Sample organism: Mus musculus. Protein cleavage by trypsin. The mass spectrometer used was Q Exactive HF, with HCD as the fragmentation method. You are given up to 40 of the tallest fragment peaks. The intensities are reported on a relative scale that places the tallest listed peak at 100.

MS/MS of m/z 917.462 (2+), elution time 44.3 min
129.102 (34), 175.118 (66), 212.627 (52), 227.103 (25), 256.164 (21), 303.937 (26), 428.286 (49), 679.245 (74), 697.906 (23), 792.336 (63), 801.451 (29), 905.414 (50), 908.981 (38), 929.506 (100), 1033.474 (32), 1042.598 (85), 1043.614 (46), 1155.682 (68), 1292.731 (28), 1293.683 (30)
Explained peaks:
y1	175.12
int(PE)	227.10
b6	679.25
b7	792.34
y8	801.45
b8	905.41
y9	929.51
b9	1033.47
y10	1042.60
y11	1155.68
y12	1292.73
Plausible peptides:
#1 C(pyrocam)APETHLIQAGKGEALR (35%)
Neutral mass: 1832.909 Da